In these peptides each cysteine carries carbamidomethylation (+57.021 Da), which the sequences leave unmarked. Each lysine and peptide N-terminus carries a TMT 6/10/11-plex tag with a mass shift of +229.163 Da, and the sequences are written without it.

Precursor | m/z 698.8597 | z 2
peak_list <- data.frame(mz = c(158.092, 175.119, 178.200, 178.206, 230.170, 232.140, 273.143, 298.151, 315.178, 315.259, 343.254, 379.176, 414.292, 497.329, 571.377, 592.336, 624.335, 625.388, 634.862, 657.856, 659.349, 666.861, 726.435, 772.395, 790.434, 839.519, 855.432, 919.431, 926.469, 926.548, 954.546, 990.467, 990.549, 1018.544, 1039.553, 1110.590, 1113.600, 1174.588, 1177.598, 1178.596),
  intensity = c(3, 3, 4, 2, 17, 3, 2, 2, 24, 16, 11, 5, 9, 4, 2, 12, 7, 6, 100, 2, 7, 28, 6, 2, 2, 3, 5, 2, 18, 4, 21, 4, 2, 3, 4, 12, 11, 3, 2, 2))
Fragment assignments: 158.092: y1-NH3 | 175.119: y1 | 230.170: tag ion | 232.140: y2 | 315.178: y3-CH4SO | 315.259: a1 | 343.254: b1 | 379.176: y3 | 414.292: b2 | 497.329: b3-CH4SO | 625.388: b4-CH4SO | 666.861: p-CH4SO²⁺ | 726.435: b5-CH4SO | 772.395: y7-CH4SO | 790.434: b5 | 839.519: b6-CH4SO | 919.431: y8-CH4SO | 954.546: b7-CH4SO | 990.467: y9-CH4SO | 990.549: a7 | 1018.544: b7
Best hit: IAM(ox)QTLDM(ox)GR
Estimated confidence: 0.90
Modified residues: oxidation on M3 and oxidation on M8
Molecular formula: C54[13C]4H102N15[15N]O19S2
Intensity explained: 46%
Bond coverage: 6 of 9
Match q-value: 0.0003
Protein's organism: Mus musculus
Precursor neutral mass: 1395.705 Da
Residues the ladder does not order: M3-T5, L6-D7

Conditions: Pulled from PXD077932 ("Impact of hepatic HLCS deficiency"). Origin (species): Mus musculus. Experimental condition: run type: fraction series; material: liver; genotype: Hlcs floxed; time: 24 h fasted; tmt mix: eGFP-injected control and iCre-injected Hlcs liver knockout; fraction: 16. Proteolytic enzyme: trypsin. The fragmentation method was HCD, and the measurements were made on Orbitrap Fusion Lumos.